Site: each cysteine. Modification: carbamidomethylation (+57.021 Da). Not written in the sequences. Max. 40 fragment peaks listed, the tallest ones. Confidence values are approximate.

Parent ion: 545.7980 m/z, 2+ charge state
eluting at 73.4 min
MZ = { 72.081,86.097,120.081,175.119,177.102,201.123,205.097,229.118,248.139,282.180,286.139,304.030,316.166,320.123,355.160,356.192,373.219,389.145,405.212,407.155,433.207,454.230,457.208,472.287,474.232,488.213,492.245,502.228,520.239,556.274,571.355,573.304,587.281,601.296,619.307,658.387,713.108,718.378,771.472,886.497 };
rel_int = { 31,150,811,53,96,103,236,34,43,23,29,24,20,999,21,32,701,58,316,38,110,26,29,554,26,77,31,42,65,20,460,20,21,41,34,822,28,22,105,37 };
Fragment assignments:
mz,ion
175.119,y1
373.219,y3
472.287,y4
571.355,y5
658.387,y6
771.472,y7
886.497,y8
205.097,b2
320.123,b3
433.207,b4
520.239,b5
619.307,b6
718.378,b7
356.192,y3-NH3
502.228,b5-H2O
601.296,b6-H2O
177.102,a2
405.212,a4
492.245,a5
201.123,internal LS
229.118,internal DL
286.139,internal GDL
72.081,Imm-V
86.097,Imm-L/I
120.081,Imm-F
Best match: FGDLSVVPTR
Certainty: 99%
PTMs: none
Formula: C49H79N13O15
Calculated monoisotopic mass: 1089.5819 Da
Error: -0.4 ppm
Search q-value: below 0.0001
From protein: Pyruvate carboxylase (CNAG_05907, J9VP17)
Measured neutral mass: 1089.581 Da

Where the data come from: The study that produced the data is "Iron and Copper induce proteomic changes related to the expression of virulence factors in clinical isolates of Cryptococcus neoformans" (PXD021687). Taxonomy: Cryptococcus neoformans VNI. The study asks how combined iron and copper exposure changes the cytoplasmic proteome of two clinical isolates of Cryptococcus neoformans var. grubii VNI with high and low pathogenicity. Each isolate was grown in minimal medium with or without 50 µM iron plus 500 µM copper, in four biological replicates, and the conditions were compared by label-free quantitative proteomics. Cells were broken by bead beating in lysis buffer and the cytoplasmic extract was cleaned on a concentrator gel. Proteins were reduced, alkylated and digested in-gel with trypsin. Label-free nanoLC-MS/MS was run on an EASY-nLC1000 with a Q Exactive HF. Sample details: strain: clinical isolate 2807 (VNI); material: cytoplasmic protein extract of yeast cells; medium: minimal medium. The digest was prepared with trypsin. The instrument was Q Exactive HF.